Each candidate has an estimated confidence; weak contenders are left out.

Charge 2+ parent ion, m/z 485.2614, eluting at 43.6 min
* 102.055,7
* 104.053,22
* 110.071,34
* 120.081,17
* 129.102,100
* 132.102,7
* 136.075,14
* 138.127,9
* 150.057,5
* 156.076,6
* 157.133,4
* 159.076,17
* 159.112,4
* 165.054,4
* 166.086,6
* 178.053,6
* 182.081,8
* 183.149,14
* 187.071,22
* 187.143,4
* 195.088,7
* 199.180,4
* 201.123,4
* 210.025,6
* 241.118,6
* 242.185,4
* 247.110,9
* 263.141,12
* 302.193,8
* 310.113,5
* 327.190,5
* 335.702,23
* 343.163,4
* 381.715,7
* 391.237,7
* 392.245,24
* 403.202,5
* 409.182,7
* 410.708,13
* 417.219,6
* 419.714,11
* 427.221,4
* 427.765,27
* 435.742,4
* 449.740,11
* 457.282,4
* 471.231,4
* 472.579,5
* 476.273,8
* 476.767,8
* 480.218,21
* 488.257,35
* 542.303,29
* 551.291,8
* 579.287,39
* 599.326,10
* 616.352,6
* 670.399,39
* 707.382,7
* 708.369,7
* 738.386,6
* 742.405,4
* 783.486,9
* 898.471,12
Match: HGDVAVKML
Confidence in the match: 0.99
Modified residues: none | Elemental formula: C42H72N12O12S | Error: -3.2 ppm | Explained intensity: 26% | Bond coverage: 7 of 8 | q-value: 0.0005 | Taxon: Homo sapiens | Order not fixed by the main ion series: H1-G2
Labelled peaks: 132.102 = y1 +L; 263.141 = y2 +M; 391.237 = y3 +K; 195.088 = b2 +HG; 310.113 = b3 +D; 409.182 = b4 +V; 480.218 = b5 +A; 579.287 = b6 +V; 707.382 = b7 +K; 419.714 = b8^2 +M; 410.708 = b8-18^2; 551.291 = a6; 343.163 = internal-GDVA; 104.053 = M immonium; 110.071 = H immonium

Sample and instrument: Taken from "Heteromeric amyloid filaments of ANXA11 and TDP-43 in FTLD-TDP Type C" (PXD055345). Derived from Homo sapiens. Sample details: material: prefrontal cortex, sarkosyl-insoluble filament extract; clinical group: FTLD-TDP type C; extract: sarkosyl-insoluble, chymotrypsin digest; fraction: 2. Digested with chymotrypsin. MS2 spectra: HCD, acquired on Q Exactive Plus.